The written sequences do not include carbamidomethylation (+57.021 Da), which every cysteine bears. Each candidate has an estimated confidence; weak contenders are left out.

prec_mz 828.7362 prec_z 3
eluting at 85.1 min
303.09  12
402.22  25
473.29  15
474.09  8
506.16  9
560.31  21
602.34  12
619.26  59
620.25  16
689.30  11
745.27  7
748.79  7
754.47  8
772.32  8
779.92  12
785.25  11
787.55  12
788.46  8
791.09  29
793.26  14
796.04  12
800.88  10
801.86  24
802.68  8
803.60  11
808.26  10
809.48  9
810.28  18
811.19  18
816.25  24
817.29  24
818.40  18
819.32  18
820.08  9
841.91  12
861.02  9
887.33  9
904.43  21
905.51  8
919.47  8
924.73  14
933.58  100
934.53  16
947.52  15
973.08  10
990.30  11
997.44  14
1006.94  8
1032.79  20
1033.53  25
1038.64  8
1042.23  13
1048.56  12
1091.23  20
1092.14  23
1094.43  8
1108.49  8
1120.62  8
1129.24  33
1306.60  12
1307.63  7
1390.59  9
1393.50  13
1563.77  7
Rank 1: NLYDLPTSPEFLFEEESAVQR
Match confidence: firm, 99%
Alternatives: none
Elemental formula: C112H166N26O38
Calculated monoisotopic mass: 2483.1856 Da
Backbone bonds with an ion: 13 of 20
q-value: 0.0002
Order not shown by the fragments: N1-L2, Y3-D4, P6-T7, P9-L12, Q20-R21
Assignments: 303.09 is y2 | 402.22 is y3 | 473.29 is y4 | 560.31 is y5 | 689.30 is y6 | 818.40 is y7 | 947.52 is y8 | 1094.43 is y9 | 791.09 is y13^2 | 933.58 is y16^2 | 990.30 is y17^2 | 1129.24 is y19^2 | 506.16 is b4 | 619.26 is b5 | 817.29 is b7 | 904.43 is b8 | 1390.59 is b12 | 1006.94 is b17^2 | 1042.23 is b18^2 | 1563.77 is y13-NH3 | 1038.64 is y18-H2O^2 | 602.34 is b5-NH3 | 997.44 is b17-H2O^2 | 620.25 is b5 M+1 | 905.51 is b8 M+1

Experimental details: Digestion: trypsin. Spectra were acquired by CID fragmentation. MS2 resolution: low (0.5 m/z tolerance).